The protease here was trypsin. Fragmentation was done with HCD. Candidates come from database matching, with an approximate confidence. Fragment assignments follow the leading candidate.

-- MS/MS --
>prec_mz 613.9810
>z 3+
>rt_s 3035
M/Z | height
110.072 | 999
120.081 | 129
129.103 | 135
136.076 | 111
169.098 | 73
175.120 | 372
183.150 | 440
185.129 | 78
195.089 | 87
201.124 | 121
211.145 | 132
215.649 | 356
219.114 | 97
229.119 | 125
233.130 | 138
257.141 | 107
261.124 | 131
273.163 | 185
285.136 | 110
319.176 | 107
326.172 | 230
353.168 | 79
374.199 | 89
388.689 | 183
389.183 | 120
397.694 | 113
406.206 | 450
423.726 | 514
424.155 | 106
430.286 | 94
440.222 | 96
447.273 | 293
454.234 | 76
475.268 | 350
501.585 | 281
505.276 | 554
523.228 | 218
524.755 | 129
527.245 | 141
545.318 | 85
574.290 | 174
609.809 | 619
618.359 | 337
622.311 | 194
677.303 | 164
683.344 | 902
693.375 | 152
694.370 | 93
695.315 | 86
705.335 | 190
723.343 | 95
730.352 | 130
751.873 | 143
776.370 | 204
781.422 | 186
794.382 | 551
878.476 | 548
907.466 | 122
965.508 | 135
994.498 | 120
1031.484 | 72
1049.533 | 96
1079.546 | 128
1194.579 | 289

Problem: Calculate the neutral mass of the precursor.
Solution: 1838.921 Da = 3 × (m/z − 1.00728).

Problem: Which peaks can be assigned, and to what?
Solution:
175.12 y1 +R
430.29 y3 +VR
215.65 y3(2+)
545.32 y4 +D
273.16 y4(2+)
423.73 y7(2+) +VSD
524.76 y9(2+) +SD
574.29 y10(2+) +V
609.81 y11(2+) +A
683.34 y12(2+) +F
751.87 y13(2+) +H
501.59 y13(3+)
475.27 b4
693.38 b6 +FA
994.50 b9 +VSD
730.35 y6-NH3
1031.48 y9-NH3
447.27 a4
110.07 Imm-H
120.08 Imm-F

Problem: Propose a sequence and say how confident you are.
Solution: [-17.0265]-QLLHFAVSDVSDDVRR
Match probability: 0.99